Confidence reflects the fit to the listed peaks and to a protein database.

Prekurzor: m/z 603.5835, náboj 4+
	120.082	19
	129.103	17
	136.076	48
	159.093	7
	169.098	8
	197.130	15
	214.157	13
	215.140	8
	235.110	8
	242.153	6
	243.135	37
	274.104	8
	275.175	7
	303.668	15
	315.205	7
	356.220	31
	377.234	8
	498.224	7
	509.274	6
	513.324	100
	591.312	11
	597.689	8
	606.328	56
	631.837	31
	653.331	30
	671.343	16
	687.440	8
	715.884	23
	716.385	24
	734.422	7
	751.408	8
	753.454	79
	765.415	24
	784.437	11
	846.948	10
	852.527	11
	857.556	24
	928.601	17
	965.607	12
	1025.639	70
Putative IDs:
* KLEWGALNVHNPAVYLPSFAGK, probability 90%
PTMs: none; Precursor mass error: +10.4 ppm; Matched intensity: 34%; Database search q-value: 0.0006; Termini: one end was not made by the enzyme; Order taken from the database: K1-N11, P12-A13, S18-F19, A20-K22
Labelled peaks:
	120.082	19 = immonium F
	129.103	17 = y1-18
	136.076	48 = immonium Y
	159.093	7 = immonium W
	169.098	8 = ?
	197.130	15 = ?
	214.157	13 = ?
	215.140	8 = ?
	235.110	8 = ?
	242.153	6 = int. GAL
	243.135	37 = ?
	274.104	8 = ?
	275.175	7 = y3
	303.668	15 = y6^2
	315.205	7 = ?
	356.220	31 = ?
	377.234	8 = ?
	498.224	7 = ?
	509.274	6 = y5
	513.324	100 = ?
	591.312	11 = ?
	597.689	8 = ?
	606.328	56 = y6
	631.837	31 = b11^2
	653.331	30 = ?
	671.343	16 = ?
	687.440	8 = ?
	715.884	23 = b13^2
	716.385	24 = b13^2 13C
	734.422	7 = ?
	751.408	8 = ?
	753.454	79 = ?
	765.415	24 = b14^2
	784.437	11 = ?
	846.948	10 = b15^2
	852.527	11 = ?
	857.556	24 = ?
	928.601	17 = ?
	965.607	12 = ?
	1025.639	70 = ?

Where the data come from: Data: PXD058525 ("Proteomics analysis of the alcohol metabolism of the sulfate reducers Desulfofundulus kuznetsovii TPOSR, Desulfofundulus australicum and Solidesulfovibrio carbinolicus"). Sample details: material: cells; genotype: wild type; treatment: electron donor: methanol; dose: 20 mM; medium: sulfate basal medium with cobalt and vitamin B12; time: mid-exponential phase. The proteins had been digested by trypsin. Instrument: Orbitrap Exploris 480; fragmentation: HCD.